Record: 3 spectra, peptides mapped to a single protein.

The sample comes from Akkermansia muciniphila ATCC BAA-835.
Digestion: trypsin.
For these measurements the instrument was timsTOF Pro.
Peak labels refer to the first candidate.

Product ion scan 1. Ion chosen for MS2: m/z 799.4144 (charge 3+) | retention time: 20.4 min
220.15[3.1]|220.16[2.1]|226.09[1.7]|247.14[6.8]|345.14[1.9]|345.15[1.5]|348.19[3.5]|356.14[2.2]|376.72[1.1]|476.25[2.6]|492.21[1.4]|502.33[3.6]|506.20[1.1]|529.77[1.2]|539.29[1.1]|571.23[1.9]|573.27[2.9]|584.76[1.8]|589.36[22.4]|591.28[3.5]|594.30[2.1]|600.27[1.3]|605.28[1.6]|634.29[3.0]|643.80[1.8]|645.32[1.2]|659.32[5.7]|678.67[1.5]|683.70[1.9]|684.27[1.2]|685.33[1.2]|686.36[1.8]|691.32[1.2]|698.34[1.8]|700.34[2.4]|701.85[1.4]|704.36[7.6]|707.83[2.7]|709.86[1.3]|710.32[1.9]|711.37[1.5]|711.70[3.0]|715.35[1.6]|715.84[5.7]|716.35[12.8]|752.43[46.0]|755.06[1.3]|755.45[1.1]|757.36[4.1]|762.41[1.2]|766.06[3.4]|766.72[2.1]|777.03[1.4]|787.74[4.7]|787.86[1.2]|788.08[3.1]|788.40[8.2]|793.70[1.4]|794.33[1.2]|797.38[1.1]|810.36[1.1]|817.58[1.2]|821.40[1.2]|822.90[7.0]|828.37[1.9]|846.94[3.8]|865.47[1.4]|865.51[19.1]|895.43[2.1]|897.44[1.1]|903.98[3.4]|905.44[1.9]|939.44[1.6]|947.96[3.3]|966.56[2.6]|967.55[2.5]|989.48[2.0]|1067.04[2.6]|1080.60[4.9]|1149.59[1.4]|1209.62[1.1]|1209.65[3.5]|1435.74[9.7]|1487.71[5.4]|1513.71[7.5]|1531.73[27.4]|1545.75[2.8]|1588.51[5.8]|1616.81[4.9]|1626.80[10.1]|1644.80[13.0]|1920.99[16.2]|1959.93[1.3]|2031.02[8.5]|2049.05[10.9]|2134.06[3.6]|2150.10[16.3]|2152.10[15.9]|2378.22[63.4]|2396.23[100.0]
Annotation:
  502.33 y4+
  589.36 y5+ +S
  752.43 y6+ +Y
  376.72 y6++
  865.51 y7+ +L
  966.56 y8+ +T
  1080.60 y9+ +N
  1209.65 y10+ +E
  1435.74 y12+ +PE
  846.94 y14++ +KE
  1920.99 y16+ +DI
  2049.05 y17+ +Q
  2150.10 y18+ +T
  247.14 b2+ +VF
  348.19 b3+ +T
  476.25 b4+ +Q
  591.28 b5+ +D
  704.36 b6+ +I
  529.77 b9++ +KEP
  594.30 b10++ +E
  715.84 b12++ +EN
  1531.73 b13+ +T
  1644.80 b14+ +L
  822.90 b14++
  947.96 b16++ +YS
  709.86 y12-NH3++
  2031.02 y17-H2O+
  1067.04 y18-NH3++
  573.27 b5-H2O+
  686.36 b6-H2O+
  1513.71 b13-H2O+
  757.36 b13-H2O++
  1626.80 b14-H2O+
  895.43 b15-H2O++
  939.44 b16-NH3++
  989.48 b17-H2O++
  1616.81 a14+
  2396.23 prec+
  345.14 internal TQD
  492.21 internal FTQD
Peptide call: VFTQDIKEPEENTLYSTLLR
Estimated probability: 99%

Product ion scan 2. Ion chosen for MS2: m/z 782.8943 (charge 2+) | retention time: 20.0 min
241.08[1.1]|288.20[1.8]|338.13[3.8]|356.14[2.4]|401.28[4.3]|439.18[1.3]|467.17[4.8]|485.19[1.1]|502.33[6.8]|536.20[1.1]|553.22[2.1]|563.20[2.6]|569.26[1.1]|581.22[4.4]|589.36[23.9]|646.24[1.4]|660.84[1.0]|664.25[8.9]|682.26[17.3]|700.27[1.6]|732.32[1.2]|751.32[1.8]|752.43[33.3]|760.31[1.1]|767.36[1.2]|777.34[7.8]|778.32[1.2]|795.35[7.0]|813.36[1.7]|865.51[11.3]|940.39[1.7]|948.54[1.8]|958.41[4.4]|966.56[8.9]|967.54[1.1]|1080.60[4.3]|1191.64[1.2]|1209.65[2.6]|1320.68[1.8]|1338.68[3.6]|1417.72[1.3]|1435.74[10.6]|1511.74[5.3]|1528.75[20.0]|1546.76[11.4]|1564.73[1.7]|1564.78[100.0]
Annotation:
  288.20 y2+ +LR
  401.28 y3+ +L
  502.33 y4+ +T
  589.36 y5+ +S
  752.43 y6+ +Y
  865.51 y7+ +L
  966.56 y8+ +T
  1080.60 y9+ +N
  1209.65 y10+ +E
  1338.68 y11+ +E
  1435.74 y12+ +P
  356.14 b3+ +EPE
  485.19 b4+ +E
  700.27 b6+ +NT
  813.36 b7+ +L
  948.54 y8-H2O+
  1191.64 y10-H2O+
  1320.68 y11-H2O+
  660.84 y11-H2O++
  1417.72 y12-H2O+
  338.13 b3-H2O+
  467.17 b4-H2O+
  581.22 b5-H2O+
  682.26 b6-H2O+
  795.35 b7-H2O+
  958.41 b8-H2O+
  1564.78 prec+
Peptide call: EPEENTLYSTLLR
Estimated probability: 99%

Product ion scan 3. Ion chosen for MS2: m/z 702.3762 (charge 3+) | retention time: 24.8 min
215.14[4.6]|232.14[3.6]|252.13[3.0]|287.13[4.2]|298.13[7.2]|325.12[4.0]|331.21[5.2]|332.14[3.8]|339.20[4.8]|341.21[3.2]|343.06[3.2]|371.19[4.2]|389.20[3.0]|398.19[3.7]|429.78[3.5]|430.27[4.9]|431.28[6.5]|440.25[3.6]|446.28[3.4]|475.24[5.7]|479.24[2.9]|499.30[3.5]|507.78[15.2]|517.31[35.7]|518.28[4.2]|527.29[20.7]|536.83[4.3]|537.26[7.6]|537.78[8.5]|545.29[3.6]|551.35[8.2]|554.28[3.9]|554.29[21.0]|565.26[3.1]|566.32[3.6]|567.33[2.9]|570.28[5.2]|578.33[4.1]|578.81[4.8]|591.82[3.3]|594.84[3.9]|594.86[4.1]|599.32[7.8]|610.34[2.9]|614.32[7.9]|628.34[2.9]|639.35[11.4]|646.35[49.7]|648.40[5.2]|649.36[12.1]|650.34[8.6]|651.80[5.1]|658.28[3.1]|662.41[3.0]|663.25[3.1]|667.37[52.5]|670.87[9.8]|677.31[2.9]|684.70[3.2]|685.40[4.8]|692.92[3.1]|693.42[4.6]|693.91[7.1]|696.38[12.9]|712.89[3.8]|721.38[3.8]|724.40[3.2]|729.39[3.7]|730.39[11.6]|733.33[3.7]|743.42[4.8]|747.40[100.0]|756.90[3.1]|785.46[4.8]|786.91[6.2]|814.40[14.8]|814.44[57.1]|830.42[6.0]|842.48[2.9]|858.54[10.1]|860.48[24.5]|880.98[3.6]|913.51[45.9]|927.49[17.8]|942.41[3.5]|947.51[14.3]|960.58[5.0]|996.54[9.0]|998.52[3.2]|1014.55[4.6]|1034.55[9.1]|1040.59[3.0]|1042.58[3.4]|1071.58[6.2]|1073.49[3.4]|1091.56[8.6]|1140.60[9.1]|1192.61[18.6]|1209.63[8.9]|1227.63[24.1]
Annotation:
  232.14 y2+ +GR
  331.21 y3+ +V
  430.27 y4+ +V
  517.31 y5+ +S
  646.35 y6+ +E
  747.40 y7+ +T
  860.48 y8+ +L
  947.51 y9+ +S
  1034.55 y10+ +S
  1091.56 y11+ +G
  1192.61 y12+ +T
  440.25 b5+
  554.29 b6+ +N
  667.37 b7+ +L
  814.44 b8+ +F
  913.51 b9+ +V
  1014.55 b10+ +T
  1071.58 b11+ +G
  499.30 y5-H2O+
  628.34 y6-H2O+
  729.39 y7-H2O+
  730.39 y7-NH3+
  842.48 y8-H2O+
  537.78 y11-NH3++
  252.13 b3-H2O+
  537.26 b6-NH3+
  649.36 b7-H2O+
  650.34 b7-NH3+
  996.54 b10-H2O+
  1140.60 b12-H2O+
  1227.63 b13-H2O+
  696.38 prec-H2O+++
  215.14 internal LT
  339.20 internal PAVA
  389.20 internal SSLT
Peptide call: TPAVANLFVTGSSLTESVVGR
Estimated probability: 99%

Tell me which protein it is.
Disulfide bond chaperones of the HSP33 family-like protein (Amuc_1025, B2UQW6).

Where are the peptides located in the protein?
TPAVANLFVTGSSLTESVVGR (83-103), VFTQDIKEPEENTLYSTLLR (104-123), EPEENTLYSTLLR (111-123).

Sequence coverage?
16% of the sequence (41 out of 257 residues).